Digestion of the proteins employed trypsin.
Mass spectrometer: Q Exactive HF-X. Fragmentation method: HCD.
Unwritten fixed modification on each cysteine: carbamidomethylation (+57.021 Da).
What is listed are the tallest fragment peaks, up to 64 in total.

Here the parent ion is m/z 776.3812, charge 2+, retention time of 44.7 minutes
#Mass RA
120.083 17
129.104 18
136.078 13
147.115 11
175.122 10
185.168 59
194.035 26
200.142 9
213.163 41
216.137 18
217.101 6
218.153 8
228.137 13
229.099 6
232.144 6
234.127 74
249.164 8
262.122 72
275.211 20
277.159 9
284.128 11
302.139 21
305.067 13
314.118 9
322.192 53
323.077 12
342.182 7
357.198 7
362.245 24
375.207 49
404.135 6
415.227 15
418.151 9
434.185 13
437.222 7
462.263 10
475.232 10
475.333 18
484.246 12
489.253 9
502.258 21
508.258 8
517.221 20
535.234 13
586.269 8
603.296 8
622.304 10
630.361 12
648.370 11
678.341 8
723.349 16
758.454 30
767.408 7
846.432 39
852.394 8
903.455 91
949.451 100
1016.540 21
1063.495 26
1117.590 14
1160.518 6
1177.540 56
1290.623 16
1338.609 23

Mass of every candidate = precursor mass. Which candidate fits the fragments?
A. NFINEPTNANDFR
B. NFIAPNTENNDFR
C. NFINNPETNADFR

The peptide is NFINNPETNADFR (C).

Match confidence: fairly high
Fragment matches:
120.083  imm. F
175.122  y1+
200.142  internal-IN-CO
228.137  internal-IN
234.127  a2+
262.122  b2+
322.192  y2+
342.182  internal-INN
357.198  b3-H2O+
375.207  b3+
437.222  y3+
475.232  y8++
489.253  b4+
508.258  y4+
586.269  b5-NH3+
603.296  b5+
622.304  y5+
723.349  y6+
852.394  y7+
949.451  y8+
1063.495  y9+
1160.518  y10-NH3+
1177.540  y10+
1290.623  y11+